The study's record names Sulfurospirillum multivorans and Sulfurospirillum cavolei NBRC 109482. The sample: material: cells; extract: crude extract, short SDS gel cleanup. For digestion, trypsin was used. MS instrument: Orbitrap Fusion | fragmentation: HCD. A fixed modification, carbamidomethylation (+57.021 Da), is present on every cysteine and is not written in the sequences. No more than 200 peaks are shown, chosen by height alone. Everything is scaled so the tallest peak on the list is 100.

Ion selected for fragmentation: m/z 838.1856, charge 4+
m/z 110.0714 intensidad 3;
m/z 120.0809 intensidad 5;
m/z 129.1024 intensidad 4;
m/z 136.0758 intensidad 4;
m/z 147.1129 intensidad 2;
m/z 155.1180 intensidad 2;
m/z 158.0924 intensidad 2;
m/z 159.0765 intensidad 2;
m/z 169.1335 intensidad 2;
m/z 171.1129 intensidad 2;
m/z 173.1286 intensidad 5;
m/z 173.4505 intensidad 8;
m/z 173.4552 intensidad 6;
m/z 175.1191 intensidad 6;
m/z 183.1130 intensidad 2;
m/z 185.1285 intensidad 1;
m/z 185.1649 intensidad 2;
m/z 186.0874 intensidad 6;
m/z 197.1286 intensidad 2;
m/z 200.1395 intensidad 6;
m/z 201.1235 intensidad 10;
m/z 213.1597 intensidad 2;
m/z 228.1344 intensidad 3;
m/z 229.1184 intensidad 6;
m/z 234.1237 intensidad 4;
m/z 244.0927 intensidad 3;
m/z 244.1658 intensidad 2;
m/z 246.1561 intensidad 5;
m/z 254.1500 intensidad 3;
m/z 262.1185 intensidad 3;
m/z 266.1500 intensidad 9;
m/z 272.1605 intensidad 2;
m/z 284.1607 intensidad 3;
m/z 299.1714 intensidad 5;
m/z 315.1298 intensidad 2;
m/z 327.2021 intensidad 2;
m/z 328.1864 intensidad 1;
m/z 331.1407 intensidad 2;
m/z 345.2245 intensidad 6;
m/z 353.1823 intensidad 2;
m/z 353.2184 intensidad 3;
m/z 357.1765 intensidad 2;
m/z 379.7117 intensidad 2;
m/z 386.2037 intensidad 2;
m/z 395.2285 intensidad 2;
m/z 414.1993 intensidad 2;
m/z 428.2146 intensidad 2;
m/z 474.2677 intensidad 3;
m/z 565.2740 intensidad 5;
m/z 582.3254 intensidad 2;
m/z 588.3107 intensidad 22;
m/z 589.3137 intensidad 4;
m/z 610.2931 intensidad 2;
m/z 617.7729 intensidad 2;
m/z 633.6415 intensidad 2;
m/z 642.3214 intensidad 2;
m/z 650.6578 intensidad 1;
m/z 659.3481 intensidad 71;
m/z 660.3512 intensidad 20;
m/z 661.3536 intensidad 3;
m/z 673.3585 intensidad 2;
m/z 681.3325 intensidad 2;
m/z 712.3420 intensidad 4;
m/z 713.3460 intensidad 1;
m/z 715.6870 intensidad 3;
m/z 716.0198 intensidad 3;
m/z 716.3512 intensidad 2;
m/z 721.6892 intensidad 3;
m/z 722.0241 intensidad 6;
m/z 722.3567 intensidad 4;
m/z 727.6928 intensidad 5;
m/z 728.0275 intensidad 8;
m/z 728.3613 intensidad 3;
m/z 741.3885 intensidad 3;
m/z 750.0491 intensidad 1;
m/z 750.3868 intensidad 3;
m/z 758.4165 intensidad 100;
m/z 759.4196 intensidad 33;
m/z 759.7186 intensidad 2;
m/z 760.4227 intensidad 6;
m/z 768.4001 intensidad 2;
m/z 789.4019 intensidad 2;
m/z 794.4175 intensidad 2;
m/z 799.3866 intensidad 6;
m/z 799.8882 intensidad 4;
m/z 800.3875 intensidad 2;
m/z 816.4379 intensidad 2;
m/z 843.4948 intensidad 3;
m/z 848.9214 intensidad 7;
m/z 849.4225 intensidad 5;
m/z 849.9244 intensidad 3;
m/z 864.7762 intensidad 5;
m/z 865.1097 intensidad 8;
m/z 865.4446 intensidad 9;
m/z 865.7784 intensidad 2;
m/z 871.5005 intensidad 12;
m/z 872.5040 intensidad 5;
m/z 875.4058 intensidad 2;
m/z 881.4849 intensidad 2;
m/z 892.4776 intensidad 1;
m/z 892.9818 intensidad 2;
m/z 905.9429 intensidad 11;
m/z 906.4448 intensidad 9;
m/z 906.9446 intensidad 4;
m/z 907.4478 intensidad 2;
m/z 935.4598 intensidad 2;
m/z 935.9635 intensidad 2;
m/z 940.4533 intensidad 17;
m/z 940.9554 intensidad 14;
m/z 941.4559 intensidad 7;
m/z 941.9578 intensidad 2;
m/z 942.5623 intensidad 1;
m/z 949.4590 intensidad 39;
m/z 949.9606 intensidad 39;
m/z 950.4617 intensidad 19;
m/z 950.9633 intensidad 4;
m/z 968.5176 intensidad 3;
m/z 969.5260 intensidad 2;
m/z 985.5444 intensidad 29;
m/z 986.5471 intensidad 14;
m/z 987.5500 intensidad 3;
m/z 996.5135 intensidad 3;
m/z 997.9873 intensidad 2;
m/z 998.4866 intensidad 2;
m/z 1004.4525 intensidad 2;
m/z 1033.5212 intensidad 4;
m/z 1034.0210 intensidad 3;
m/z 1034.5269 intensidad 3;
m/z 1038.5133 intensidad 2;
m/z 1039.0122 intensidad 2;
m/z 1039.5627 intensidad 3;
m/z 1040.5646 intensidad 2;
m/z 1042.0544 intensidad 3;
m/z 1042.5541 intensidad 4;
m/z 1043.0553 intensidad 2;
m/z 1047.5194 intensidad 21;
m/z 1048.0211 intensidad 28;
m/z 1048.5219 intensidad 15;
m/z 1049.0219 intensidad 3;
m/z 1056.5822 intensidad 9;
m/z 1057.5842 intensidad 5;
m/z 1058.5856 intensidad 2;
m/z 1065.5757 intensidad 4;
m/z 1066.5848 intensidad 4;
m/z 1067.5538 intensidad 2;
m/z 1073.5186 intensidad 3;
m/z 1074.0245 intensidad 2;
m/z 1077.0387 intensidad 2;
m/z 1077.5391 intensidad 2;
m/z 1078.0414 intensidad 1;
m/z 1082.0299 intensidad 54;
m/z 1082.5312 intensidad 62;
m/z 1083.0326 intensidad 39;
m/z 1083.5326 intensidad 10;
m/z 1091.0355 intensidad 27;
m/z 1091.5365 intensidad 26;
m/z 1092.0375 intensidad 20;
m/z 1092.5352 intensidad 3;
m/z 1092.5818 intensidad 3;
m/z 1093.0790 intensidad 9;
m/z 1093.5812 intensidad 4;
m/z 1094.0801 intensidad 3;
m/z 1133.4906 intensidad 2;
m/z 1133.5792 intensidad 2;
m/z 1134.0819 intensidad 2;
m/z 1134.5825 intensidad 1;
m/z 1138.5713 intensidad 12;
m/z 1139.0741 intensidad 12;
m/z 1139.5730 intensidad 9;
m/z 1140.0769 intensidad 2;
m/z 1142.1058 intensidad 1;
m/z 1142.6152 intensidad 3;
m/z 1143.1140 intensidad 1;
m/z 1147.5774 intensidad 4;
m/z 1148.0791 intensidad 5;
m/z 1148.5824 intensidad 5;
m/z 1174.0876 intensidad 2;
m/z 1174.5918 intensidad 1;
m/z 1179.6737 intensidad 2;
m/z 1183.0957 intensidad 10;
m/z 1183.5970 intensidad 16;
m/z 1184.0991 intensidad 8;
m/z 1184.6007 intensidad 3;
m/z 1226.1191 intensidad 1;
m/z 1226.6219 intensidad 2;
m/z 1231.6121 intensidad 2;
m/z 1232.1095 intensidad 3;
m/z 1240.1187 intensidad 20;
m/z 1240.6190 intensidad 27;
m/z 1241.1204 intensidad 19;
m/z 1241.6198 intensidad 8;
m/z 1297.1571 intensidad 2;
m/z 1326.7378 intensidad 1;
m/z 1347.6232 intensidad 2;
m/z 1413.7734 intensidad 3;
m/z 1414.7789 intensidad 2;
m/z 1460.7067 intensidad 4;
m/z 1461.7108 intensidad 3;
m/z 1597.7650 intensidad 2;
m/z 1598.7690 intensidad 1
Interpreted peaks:
Imm-H: 110.0714
Imm-F: 120.0809
Imm-Y: 136.0758
y1-NH3: 158.0924
a2: 159.0765
PV-CO internal: 169.1335
GL internal: 171.1129
SI-CO internal: 173.1286
y1: 175.1191
SI-H2O internal: 183.1130
LA internal: 185.1285
IV-CO internal: 185.1649
AN internal: 186.0874
PV internal: 197.1286
NI-CO internal: 200.1395
SI internal: 201.1235
IV internal: 213.1597
NI internal: 228.1344
b3: 244.0927
y2: 246.1561
SIA-H2O internal: 254.1500
SPV-H2O internal: 266.1500
SIA internal: 272.1605
SPV internal: 284.1607
IAN internal: 299.1714
ANE internal: 315.1298
NIV internal: 327.2021
y3: 345.2245
b4: 357.1765
y7(2+): 379.7117
SIAN internal: 386.2037
VANE internal: 414.1993
b5: 428.2146
y4: 474.2677
b6: 565.2740
PVSIAN internal: 582.3254
y5: 588.3107
y5 13C: 589.3137
b11(2+): 617.7729
y6-NH3: 642.3214
y6: 659.3481
y6 13C: 660.3512
y6 13C2: 661.3536
b7: 712.3420
b7 13C: 713.3460
b20(3+): 727.6928
b20(3+) 13C: 728.0275
b20(3+) 13C2: 728.3613
y7-NH3: 741.3885
y7: 758.4165
y7 13C: 759.4196
y7 13C2: 760.4227
b14(2+): 799.3866
b14(2+) 13C: 799.8882
b14(2+) 13C2: 800.3875
b15(2+): 848.9214
b15(2+) 13C: 849.4225
b15(2+) 13C2: 849.9244
b24(3+): 864.7762
b24(3+) 13C: 865.1097
b24(3+) 13C2: 865.4446
b24(3+) 13C3: 865.7784
y8: 871.5005
y8 13C: 872.5040
b8: 875.4058
b16(2+): 905.9429
b16(2+) 13C: 906.4448
b16(2+) 13C2: 906.9446
b16(2+) 13C3: 907.4478
b17-H2O(2+): 940.4533
b17-H2O(2+) 13C: 940.9554
b17-H2O(2+) 13C2: 941.4559
b17-H2O(2+) 13C3: 941.9578
b17(2+): 949.4590
b17(2+) 13C: 949.9606
b17(2+) 13C2: 950.4617
b17(2+) 13C3: 950.9633
y9-NH3: 968.5176
y9-NH3 13C: 969.5260
y9: 985.5444
y9 13C: 986.5471
y9 13C2: 987.5500
b18(2+): 997.9873
b18(2+) 13C: 998.4866
b9: 1004.4525
b19-H2O(2+): 1038.5133
b19-H2O(2+) 13C: 1039.0122
y10-NH3: 1039.5627
y10-NH3 13C: 1040.5646
b19(2+): 1047.5194
b19(2+) 13C: 1048.0211
b19(2+) 13C2: 1048.5219
b19(2+) 13C3: 1049.0219
y10: 1056.5822
y10 13C: 1057.5842
y10 13C2: 1058.5856
b20-H2O(2+): 1082.0299
b20-H2O(2+) 13C: 1082.5312
b20-H2O(2+) 13C2: 1083.0326
b20-H2O(2+) 13C3: 1083.5326
b20(2+): 1091.0355
b20(2+) 13C: 1091.5365
b20(2+) 13C2: 1092.0375
b20(2+) 13C3: 1092.5352
b10: 1133.4906
b21-H2O(2+): 1138.5713
b21-H2O(2+) 13C: 1139.0741
b21-H2O(2+) 13C2: 1139.5730
b21-H2O(2+) 13C3: 1140.0769
b21(2+): 1147.5774
b21(2+) 13C: 1148.0791
b21(2+) 13C2: 1148.5824
b22-H2O(2+): 1174.0876
b22-H2O(2+) 13C: 1174.5918
b22(2+): 1183.0957
b22(2+) 13C: 1183.5970
b22(2+) 13C2: 1184.0991
b22(2+) 13C3: 1184.6007
b23-NH3(2+): 1231.6121
b23-NH3(2+) 13C: 1232.1095
b23(2+): 1240.1187
b23(2+) 13C: 1240.6190
b23(2+) 13C2: 1241.1204
b23(2+) 13C3: 1241.6198
b12: 1347.6232
b13: 1460.7067
b13 13C: 1461.7108
b14: 1597.7650
b14 13C: 1598.7690
Best match: DAGLAHFYEETLLHVNSPVSIANIVANEVAR
Certainty: confident, 99%
Mods: none; Mass error: +0.9 ppm; Explained intensity: 87%; Cleavages seen: 28 of 30; Taxon: Sulfurospirillum multivorans; Neutral mass: 3348.713 Da
Probable second peptide in the scan: DLVTGELWAYVAKGTLIATGGYGR (3+, m/z 837.78): b2 229.1184, b3 328.1864, y6 610.2931, y7 681.3325, y8 794.4175, y11 1065.5757